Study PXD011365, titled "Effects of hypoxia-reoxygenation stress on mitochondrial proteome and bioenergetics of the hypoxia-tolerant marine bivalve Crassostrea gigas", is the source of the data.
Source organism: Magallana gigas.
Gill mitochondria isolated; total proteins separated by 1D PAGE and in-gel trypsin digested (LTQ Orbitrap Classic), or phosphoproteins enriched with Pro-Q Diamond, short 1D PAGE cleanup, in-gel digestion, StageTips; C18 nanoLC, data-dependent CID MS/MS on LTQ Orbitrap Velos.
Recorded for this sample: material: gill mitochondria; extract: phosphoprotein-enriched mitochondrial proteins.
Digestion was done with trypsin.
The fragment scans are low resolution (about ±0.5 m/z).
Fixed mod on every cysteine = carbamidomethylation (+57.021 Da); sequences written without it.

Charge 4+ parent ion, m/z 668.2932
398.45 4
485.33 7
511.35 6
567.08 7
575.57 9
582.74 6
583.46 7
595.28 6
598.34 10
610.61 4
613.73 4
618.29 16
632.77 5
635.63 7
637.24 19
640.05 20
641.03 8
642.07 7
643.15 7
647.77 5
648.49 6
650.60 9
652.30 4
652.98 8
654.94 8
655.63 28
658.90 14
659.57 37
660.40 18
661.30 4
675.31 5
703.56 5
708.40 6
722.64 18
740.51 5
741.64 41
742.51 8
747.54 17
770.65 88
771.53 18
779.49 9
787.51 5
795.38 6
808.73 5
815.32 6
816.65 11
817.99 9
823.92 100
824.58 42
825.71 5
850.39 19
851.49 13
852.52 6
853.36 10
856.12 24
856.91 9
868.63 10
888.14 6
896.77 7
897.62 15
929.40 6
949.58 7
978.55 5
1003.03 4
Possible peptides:
  NSCSGGEWGGEERDQPEFPFEKK	99%
PTMs: only the fixed ones | Intensity explained: 33% | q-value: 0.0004 | Precursor neutral mass: 2669.144 Da
Fragment annotation: 648.49 y5, 795.38 y6, 575.57 y9++, 868.63 y14++, 722.64 y18+++, 741.64 y19+++, 770.65 y20+++, 823.92 y21+++